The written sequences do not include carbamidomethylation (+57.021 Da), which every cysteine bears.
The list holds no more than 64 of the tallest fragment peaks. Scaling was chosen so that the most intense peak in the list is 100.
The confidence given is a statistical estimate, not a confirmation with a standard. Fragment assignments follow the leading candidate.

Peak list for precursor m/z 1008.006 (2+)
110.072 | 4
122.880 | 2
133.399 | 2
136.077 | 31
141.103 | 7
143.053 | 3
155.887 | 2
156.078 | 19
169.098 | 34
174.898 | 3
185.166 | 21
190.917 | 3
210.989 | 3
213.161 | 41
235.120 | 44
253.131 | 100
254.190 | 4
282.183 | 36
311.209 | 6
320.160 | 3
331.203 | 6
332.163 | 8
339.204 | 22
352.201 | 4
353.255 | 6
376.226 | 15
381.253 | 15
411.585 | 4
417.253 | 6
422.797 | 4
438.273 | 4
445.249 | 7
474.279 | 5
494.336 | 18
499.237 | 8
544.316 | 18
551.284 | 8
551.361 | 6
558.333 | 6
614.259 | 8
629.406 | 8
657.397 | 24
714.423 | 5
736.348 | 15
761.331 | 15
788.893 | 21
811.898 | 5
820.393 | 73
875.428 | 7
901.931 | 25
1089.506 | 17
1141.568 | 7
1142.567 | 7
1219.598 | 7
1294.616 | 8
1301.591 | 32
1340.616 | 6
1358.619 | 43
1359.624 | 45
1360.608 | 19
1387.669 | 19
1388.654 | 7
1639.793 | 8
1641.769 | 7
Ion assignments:
- y1, 156.078
- y2, 253.131
- y3, 352.201
- y4, 499.237
- y5, 614.259
- y6, 761.331
- y10, 1089.506
- y12, 1301.591
- y13, 1358.619
- y14^2, 736.348
- y16, 1639.793
- y16^2, 820.393
- y17^2, 901.931
- b2, 213.161
- b3, 376.226
- b5, 544.316
- b6, 657.397
- b7, 714.423
- y2-18, 235.120
- y13-64, 1294.616
- a2, 185.166
- a6, 629.406
- internal-PA-28, 141.103
- internal-PA, 169.098
- internal-PAL, 282.183
- internal-YPA, 332.163
- internal-PALG, 339.204
- internal-LYPA, 445.249
- internal-PALGPD, 551.284
- imm H, 110.072
- imm Y, 136.077
- y13 isotope, 1359.624
Shortlist:
#1 VLYPALGPDGSALFDM[Oxidation]VPH	very high, 99%
Modified residues: oxidation on M16 | Molecular formula: C93H139N21O27S | Monoisotopic mass: 2013.9870 Da | Matched intensity: 77% | Cleavages seen: 12 of 18 | Protein: Protocadherin gamma-B4 (PCDHGB4, Q9UN71) | Residues: 560-578 | Protein's organism: Homo sapiens | Neutral mass: 2013.997 Da | Order not shown by the fragments: V1-L2, P4-A5, P8-D9, G10-L13

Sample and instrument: The sample comes from Homo sapiens. The spectra were recorded with HCD fragmentation.